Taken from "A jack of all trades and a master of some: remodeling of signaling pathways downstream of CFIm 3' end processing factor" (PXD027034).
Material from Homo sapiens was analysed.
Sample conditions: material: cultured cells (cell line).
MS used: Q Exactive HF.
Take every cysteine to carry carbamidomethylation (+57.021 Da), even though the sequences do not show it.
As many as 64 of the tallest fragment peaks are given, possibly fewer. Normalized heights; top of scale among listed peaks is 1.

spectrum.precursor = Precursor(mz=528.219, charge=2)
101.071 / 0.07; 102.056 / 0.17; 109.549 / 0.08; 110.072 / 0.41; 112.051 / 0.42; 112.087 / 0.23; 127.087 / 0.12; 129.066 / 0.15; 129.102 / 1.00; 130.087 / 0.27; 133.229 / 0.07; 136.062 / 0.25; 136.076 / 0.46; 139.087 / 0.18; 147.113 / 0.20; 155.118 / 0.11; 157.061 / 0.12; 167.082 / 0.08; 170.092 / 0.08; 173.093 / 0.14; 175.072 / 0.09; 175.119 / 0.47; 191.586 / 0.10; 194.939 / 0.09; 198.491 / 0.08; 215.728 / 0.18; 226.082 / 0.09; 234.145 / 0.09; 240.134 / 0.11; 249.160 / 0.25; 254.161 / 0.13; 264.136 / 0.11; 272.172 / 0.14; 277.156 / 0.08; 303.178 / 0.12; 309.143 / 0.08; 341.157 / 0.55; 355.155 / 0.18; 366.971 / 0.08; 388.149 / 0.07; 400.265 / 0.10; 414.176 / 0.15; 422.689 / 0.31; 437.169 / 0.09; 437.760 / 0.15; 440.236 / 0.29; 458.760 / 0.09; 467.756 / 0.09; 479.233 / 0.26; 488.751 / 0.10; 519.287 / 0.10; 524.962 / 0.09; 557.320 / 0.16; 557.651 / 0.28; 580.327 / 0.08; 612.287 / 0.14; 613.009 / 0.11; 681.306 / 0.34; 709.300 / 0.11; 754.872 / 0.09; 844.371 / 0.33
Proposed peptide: LYS[+79.9663]GDHQR (very high, 99%)
Monoisotopic mass: 1054.4233 Da | Cleavages seen: 5 of 7 | Protein: Pleckstrin homology domain-containing family A member 7 (PLEKHA7, Q6IQ23) | Organism: Homo sapiens | Measured neutral mass: 1054.423 Da
Peak labels: 101.071 immonium Q, 110.072 immonium H, 112.087 immonium R-NH3, 136.076 immonium Y, 175.119 y1, 249.160 a2, 277.156 b2, 303.178 y2, 341.157 y6-H3PO4++, 422.689 y7-H3PO4++, 440.236 y3, 479.233 precursor-H3PO4++, 612.287 y5, 681.306 y6-H3PO4, 844.371 y7-H3PO4